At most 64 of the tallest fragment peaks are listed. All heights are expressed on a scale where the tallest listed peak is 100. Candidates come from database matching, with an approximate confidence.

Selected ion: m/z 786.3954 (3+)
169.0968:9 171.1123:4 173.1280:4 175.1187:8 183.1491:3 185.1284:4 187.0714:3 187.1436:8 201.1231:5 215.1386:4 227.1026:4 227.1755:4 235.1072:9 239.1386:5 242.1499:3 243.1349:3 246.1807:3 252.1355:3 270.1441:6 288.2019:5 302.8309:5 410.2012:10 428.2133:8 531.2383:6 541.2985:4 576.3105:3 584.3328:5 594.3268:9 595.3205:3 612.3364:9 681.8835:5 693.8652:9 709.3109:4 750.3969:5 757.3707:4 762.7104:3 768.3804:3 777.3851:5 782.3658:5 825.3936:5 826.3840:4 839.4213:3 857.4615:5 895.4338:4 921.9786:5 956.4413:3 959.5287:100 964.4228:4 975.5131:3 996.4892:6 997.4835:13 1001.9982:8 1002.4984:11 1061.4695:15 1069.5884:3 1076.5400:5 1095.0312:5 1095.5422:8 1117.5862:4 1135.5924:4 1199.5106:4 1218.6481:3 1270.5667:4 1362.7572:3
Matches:
* APWC(cam)ETIIS(fo)AFNVLDRPSPR, long shot, 25%
* APWC(cam)ETIISAFNVLDRPS(fo)PR, long shot, 10%
Positional isomers that this scan does not fully resolve.
Annotation, taking the likeliest candidate: 1002.4984 -> y17^2 M+1 | 169.0968 -> b2 | 693.8652 -> y12^2 | 1001.9982 -> y17^2 | 1095.5422 -> y18^2 M+1 | 175.1187 -> y1 | 750.3969 -> y13^2 | 921.9786 -> y16^2 | 1095.0312 -> y18^2 | 857.4615 -> y15^2 | 762.7104 -> y19^3 | 595.3205 -> y5-NH3

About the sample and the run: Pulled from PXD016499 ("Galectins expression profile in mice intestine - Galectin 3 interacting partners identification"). Source organism: Mus musculus. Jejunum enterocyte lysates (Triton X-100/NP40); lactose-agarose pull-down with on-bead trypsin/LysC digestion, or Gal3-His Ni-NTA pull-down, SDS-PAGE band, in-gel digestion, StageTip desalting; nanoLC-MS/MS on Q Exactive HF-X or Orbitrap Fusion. Experimental condition: strain: C57BL/6; material: jejunum enterocytes. The peptides result from digestion with trypsin. The data were collected using HCD fragmentation.